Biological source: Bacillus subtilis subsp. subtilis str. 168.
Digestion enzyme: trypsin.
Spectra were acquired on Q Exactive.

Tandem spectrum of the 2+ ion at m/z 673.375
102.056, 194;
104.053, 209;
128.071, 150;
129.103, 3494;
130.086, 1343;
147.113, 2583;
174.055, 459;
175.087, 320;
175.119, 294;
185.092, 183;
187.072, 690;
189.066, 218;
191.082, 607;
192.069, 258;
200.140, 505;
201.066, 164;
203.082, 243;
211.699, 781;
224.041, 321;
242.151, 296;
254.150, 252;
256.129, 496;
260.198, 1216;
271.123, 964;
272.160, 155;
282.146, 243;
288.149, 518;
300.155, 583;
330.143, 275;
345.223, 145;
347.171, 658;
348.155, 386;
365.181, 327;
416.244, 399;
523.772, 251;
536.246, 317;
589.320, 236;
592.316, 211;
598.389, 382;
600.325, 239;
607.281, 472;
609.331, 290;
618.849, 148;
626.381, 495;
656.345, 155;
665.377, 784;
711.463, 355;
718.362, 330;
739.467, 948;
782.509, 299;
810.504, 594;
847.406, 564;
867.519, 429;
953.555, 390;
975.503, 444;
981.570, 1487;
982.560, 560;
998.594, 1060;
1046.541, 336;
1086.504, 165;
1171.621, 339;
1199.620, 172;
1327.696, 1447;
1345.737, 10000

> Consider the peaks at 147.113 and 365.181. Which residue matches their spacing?
The distance between the peaks is 218.068, which fits the residue mass of tryptophan (W) with dioxidation, 218.069.

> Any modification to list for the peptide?
Yes, it bears dioxidation on W10.

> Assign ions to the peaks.
1345.737 p
129.103 y1-H2O
147.113 y1
981.570 b9
130.086 y1-NH3
271.123 b2-NH3
739.467 b6
347.171 y2-H2O
810.504 b7
288.149 b2
626.381 b5
607.281 y5
867.519 b8
416.244 b3
348.155 y2-NH3
598.389 a5
365.181 y2
536.246 y4
782.509 a7
242.151 internal IAG
600.325 b10++
104.053 imm. M
1199.620 b10

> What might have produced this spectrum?
MRKPIIAGNW[Dioxidation]K 0.90

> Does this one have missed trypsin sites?
Missed cleavage count: 1; located after R2.

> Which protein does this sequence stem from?
Triosephosphate isomerase (tpiA, P27876), residues 1 to 11.

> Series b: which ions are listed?
b2, b3, b5, b6, b7, b8, b9 and b10.